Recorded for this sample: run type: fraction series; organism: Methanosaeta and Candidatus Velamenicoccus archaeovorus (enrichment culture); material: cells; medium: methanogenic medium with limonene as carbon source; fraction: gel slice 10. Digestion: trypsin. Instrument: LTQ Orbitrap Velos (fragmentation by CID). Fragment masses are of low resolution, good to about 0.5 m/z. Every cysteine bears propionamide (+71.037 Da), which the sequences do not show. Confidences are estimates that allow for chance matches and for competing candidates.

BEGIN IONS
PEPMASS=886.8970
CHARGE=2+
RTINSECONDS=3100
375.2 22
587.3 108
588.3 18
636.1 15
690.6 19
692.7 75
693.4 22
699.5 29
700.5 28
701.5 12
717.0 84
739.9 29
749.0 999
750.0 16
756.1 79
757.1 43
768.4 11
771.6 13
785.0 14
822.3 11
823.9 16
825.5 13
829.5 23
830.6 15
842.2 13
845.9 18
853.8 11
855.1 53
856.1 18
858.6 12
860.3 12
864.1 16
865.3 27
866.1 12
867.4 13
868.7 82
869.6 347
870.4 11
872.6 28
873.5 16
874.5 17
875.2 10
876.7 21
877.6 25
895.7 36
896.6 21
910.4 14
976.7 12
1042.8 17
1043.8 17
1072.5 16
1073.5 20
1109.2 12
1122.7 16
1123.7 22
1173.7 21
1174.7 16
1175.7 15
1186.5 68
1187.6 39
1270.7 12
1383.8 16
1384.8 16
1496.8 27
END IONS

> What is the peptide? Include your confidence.
  LYPEFM(+15.99)M(+15.99)ELPDAER | confident, 99%

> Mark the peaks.
y3+ = 375.2, y5+ = 587.3, y5+ isotope = 588.3, y12-H2O++ = 739.9, y12++ = 749.0, y7+ = 829.5, y7+ isotope = 830.6, y9+ = 1123.7, b9+ = 1186.5, b9+ isotope = 1187.6, y12+ = 1496.8

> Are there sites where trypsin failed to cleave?
Zero missed sites.

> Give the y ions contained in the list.
y3, y5, y7, y9 and y12.

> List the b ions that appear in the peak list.
b9.

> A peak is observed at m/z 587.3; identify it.
The peak at m/z 587.3 comes from y5+, that is, the last 5 residues (PDAER), charge 1+.